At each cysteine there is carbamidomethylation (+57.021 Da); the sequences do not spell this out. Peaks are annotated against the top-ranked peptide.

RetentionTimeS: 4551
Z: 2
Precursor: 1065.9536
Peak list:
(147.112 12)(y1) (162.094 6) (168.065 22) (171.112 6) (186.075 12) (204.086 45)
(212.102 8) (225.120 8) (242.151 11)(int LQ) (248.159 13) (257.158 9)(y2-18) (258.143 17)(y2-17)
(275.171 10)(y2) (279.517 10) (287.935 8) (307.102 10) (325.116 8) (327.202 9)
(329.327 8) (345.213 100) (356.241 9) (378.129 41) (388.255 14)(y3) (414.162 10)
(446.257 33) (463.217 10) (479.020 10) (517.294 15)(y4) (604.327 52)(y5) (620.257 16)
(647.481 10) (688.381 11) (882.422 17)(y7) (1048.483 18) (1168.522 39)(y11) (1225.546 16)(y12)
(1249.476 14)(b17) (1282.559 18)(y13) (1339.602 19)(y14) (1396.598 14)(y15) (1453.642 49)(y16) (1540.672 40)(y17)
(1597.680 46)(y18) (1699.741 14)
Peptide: GSNSSTGSGGGGGGGGDFMSELQK
ID confidence: 0.99
Modified residues: none
Chemical formula: C83H131N27O37S
Monoisotopic mass: 2129.8920 Da
Error: +0.3 ppm
Explained intensity: 48%
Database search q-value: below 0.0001
Observed mass: 2129.893 Da

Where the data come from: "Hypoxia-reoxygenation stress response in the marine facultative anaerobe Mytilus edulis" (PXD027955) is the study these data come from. Sampled organism(s): Mytilus edulis. The sample: material: digestive gland mitochondria; extract: phosphoprotein enrichment; treatment: hypoxia-reoxygenation (10 min anoxia, 15 min reoxygenation). Cleaved with trypsin. The instrument in this experiment was Q Exactive.